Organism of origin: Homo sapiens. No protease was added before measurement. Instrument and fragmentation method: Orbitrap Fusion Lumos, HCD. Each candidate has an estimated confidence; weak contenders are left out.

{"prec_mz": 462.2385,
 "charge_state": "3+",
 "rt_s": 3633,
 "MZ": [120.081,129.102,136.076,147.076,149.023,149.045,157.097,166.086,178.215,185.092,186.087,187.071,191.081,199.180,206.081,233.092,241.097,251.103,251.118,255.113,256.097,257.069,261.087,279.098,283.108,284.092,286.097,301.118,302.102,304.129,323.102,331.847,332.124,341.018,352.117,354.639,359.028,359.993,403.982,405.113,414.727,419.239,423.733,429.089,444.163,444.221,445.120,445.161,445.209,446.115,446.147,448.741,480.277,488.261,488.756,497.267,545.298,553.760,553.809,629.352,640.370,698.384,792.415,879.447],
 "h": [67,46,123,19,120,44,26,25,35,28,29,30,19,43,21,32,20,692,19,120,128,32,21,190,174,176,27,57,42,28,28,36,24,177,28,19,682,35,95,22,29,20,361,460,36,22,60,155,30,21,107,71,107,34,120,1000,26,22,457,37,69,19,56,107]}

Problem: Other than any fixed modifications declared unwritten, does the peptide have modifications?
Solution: No, none.

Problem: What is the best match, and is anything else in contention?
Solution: DYLPSYARPRF (very strong, 99%)

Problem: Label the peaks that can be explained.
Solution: y8++ = 497.267 | a2 = 251.103 | y9++ = 553.809 | b2 = 279.098 | imm. Y = 136.076 | y8-NH3++ = 488.756 | y7-NH3 = 879.447 | y7++ = 448.741 | imm. F = 120.081 | y6-NH3 = 792.415 | y5-NH3 = 629.352 | y8+++ = 331.847 | y8-H2O++ = 488.261 | int PS = 185.092 | int PS-CO = 157.097 | y9-NH3++ = 545.298 | y1 = 166.086 | b2-H2O = 261.087 | y3 = 419.239